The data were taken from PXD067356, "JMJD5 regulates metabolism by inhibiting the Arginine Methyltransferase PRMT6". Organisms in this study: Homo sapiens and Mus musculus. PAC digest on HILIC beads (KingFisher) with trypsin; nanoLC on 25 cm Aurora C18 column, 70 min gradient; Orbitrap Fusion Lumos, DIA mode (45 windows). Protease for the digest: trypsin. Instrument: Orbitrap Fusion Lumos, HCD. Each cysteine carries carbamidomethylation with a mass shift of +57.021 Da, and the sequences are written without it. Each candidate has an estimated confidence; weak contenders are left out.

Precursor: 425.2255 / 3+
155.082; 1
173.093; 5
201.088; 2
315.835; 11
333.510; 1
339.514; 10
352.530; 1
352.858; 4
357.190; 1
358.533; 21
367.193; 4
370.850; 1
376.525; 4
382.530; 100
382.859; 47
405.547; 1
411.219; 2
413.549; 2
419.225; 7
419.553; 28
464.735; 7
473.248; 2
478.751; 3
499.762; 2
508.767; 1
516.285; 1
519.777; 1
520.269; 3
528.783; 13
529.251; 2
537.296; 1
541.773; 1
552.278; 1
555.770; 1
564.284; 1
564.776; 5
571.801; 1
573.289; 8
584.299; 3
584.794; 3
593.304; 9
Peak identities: 173.093 a2; 201.088 b2; 357.190 b6(2+); 358.533 y8(3+); 419.225 precursor-18(3+); 419.553 precursor-17(3+); 499.762 b8(2+); 528.783 y8-17(2+); 537.296 y8(2+); 555.770 b9-17(2+); 564.284 b9(2+); 593.304 y9-17(2+)
Possible peptides:
1. AEAREREREK (confidence 90%)
Intensity explained: 29%
Bonds covered: 4 of 9
Measured neutral mass: 1272.655 Da
Residues whose order the peaks leave open: A1-E2, A3-R6, E7-R8